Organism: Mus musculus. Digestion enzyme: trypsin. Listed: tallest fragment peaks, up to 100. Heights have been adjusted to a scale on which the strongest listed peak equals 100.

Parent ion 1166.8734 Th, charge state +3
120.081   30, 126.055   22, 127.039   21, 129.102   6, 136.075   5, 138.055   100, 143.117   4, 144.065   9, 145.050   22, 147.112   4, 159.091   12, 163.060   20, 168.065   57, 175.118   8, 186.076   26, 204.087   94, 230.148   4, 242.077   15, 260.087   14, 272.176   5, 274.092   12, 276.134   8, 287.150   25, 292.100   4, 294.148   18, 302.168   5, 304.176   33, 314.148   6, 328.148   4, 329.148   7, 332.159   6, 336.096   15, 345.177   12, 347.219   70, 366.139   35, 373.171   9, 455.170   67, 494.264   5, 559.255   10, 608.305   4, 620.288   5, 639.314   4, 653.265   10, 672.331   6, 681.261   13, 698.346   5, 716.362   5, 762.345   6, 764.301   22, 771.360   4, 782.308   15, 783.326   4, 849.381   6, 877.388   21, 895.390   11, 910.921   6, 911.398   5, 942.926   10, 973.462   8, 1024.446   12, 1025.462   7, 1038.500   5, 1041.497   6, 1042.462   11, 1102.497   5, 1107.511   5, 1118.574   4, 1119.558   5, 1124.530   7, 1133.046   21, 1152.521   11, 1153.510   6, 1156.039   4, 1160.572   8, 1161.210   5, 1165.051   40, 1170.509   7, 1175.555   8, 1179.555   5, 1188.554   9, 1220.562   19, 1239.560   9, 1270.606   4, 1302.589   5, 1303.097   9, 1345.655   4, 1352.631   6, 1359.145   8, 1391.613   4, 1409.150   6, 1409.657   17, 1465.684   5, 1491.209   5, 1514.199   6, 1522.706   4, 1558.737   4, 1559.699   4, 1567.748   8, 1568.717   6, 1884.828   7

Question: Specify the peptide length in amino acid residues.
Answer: 30 residues long.

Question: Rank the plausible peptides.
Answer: FRC[Trioxidation]PETLFQPSFIGMESAGIHETTYNSIM[Oxidation]K (good, 90%)

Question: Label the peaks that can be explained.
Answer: b3 at 455.170 | y21²⁺ at 1165.051 | b2 at 304.176 | imm(F) at 120.081 | b2-NH3 at 287.150 | b6-H2O at 764.301 | y21-CH4SO²⁺ at 1133.046 | b7-H2O at 877.388 | y22-NH3²⁺ at 1220.562 | y2 at 294.148 | y12 at 1409.657 | b6 at 782.308 | b5 at 681.261 | b8-H2O at 1024.446 | b9-H2O at 1152.521 | b8 at 1042.462 | b7 at 895.390 | a5 at 653.265 | y17²⁺ at 942.926 | y10 at 1239.560 | y23²⁺ isotope at 1303.097 | y2-H2O at 276.134 | y14 at 1567.748 | y8 at 973.462 | y24²⁺ at 1359.145 | b9 at 1170.509 | y17 at 1884.828 | y1-H2O at 129.102 | y17-CH4SO²⁺ at 910.921 | y11 at 1352.631 | b9-NH3 at 1153.510 | internal PSF-H2O at 314.148 | internal PSF at 332.159 | y27-NH3²⁺ at 1514.199 | internal PETLFQ at 716.362 | imm(Y) at 136.075 | y9 at 1102.497 | y9-CH4SO at 1038.500 | parent-NH3³⁺ at 1161.210 | y26-NH3²⁺ at 1465.684 | y4 at 494.264 | y20-H2O²⁺ at 1107.511 | y10²⁺ at 620.288 | y23²⁺ at 1302.589 | y27²⁺ at 1522.706 | y5 at 608.305 | y2-CH4SO at 230.148 | y6 at 771.360 | y1 at 147.112 | y23-CH4SO²⁺ at 1270.606 | internal PET at 328.148 | y21-H2O²⁺ at 1156.039

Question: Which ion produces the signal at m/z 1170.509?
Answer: What appears at m/z 1170.509 is b9, namely the first 9 residues (FRCPETLFQ), charge 1+.

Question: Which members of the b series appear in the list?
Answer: b2, b3, b5, b6, b7, b8 and b9.

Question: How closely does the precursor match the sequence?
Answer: From the calculated m/z, 1166.8720, an error of +1.2 ppm follows.

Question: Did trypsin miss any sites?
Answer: Yes: after R2 (1 in all).